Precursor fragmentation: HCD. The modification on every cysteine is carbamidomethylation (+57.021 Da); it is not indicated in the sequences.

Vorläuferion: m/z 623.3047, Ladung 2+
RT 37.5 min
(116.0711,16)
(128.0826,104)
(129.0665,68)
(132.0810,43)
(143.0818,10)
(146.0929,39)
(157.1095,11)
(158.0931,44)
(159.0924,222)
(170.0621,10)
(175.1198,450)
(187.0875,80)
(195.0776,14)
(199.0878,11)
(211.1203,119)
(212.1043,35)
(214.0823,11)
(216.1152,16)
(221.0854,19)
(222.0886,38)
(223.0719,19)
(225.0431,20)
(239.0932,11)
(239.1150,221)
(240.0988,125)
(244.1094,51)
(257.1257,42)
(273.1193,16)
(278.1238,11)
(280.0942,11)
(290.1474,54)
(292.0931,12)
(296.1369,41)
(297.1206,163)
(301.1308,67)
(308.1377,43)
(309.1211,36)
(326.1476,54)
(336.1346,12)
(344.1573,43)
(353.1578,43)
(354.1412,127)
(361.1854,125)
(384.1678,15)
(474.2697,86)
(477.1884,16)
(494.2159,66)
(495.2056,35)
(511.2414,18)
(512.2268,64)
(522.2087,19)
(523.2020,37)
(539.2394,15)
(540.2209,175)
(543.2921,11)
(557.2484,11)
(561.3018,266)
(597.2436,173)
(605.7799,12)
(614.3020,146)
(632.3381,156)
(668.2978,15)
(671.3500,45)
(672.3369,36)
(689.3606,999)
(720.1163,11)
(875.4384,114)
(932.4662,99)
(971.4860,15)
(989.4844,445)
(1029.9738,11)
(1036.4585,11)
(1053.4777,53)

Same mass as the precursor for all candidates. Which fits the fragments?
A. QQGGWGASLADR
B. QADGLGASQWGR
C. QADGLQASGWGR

Option A.

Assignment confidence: very high, 99%
Fragment ions: 689.3606: y7 | 175.1198: y1 | 989.4844: y10 | 561.3018: y5 | 159.0924: immonium W | 239.1150: b2-H2O | 540.2209: b5-NH3 | 597.2436: b6-NH3 | 297.1206: b3-NH3 | 632.3381: y6 | 614.3020: precursor-H2O 2+ | 354.1412: b4-NH3 | 361.1854: y3 | 240.0988: b2-NH3 | 875.4384: y8 | 932.4662: y9 | 474.2697: y4 | 129.0665: GA internal | 301.1308: GGW internal | 290.1474: y2 | 1053.4777: b11-H2O | 244.1094: GW internal | 671.3500: y7-H2O | 158.0931: y1-NH3 | 353.1578: b4-H2O | 344.1573: y3-NH3 | 257.1257: b2 | 296.1369: b3-H2O | 672.3369: y7-NH3 | 216.1152: GW-CO internal | 273.1193: y2-NH3 | 539.2394: b5-H2O | 157.1095: y1-H2O | 543.2921: y5-H2O | 557.2484: b5